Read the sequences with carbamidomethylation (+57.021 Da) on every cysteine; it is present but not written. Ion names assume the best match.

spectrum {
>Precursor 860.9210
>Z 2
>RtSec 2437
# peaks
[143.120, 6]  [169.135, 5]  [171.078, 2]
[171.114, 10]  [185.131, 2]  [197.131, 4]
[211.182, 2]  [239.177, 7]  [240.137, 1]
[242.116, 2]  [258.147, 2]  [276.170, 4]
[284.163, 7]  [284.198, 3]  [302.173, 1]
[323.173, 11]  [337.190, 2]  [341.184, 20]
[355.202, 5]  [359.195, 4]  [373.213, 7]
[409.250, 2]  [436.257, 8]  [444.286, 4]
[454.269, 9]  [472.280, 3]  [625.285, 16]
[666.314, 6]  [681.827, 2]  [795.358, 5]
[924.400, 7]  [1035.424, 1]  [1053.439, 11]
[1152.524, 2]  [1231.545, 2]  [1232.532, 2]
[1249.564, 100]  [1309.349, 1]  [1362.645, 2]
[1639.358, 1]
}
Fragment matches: 276.170 is y2 +TR, 666.314 is y6, 795.358 is y7 +E, 924.400 is y8 +E, 1053.439 is y9 +E, 1152.524 is y10 +V, 1249.564 is y11 +P, 625.285 is y11++, 1362.645 is y12 +L, 681.827 is y12++, 171.114 is b2 +AV, 258.147 is b3 +S, 359.195 is b4 +T, 472.280 is b5 +L, 1035.424 is y9-H2O, 1231.545 is y11-H2O, 1232.532 is y11-NH3, 240.137 is b3-H2O, 341.184 is b4-H2O, 454.269 is b5-H2O, 143.120 is a2, 444.286 is a5, 169.135 is internal PV-CO, 197.131 is internal PV, 284.163 is internal STL-H2O, 302.173 is internal STL
Putative IDs: {"AVSTLPVEEESSSETR": "99%"}
Modified residues: none | Bond coverage: 10 of 15

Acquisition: This sample is of Homo sapiens origin. Method used for fragmentation: HCD.